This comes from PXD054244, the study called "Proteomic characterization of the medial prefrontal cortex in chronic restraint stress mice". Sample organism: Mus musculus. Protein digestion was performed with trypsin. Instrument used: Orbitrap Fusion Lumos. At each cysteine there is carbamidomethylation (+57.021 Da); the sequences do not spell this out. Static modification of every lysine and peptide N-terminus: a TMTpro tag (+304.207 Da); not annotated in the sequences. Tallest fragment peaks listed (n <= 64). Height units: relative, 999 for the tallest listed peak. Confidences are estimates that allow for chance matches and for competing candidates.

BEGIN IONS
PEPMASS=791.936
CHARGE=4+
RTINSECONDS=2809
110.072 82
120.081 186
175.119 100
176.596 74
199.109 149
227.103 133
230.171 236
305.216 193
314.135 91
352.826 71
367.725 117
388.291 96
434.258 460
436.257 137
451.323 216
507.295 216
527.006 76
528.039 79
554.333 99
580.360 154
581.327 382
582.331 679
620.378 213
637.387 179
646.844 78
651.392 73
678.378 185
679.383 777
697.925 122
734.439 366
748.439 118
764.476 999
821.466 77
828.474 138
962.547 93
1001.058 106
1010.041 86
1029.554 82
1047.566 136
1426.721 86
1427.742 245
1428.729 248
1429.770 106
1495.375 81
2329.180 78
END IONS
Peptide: MAIQVDKFNFESVPESPGEK (prob. 99%)
Molecular formula: C124[13C]21H229N27[15N]6O42S
Matched intensity: 35%
From protein: Trafficking protein particle complex subunit 9 (Trappc9, Q3U0M1)
Residues: 938-957
Organism: Mus musculus
Order not shown by the fragments: V5-D6, F8-N9, F10-S12, P14-E15
Peak assignments:
734.439 → y4
451.323 → y1
507.295 → b2
620.378 → b3
305.216 → tag ion
120.081 → immonium F
637.387 → y3
580.360 → y2
828.474 → b9^2
436.257 → b1
1047.566 → y7
697.925 → b7^2
748.439 → b4
367.725 → y4^2
1001.058 → b12-H2O^2
962.547 → b6
314.135 → int(PES)
1010.041 → b12^2
1029.554 → y7-H2O
821.466 → y5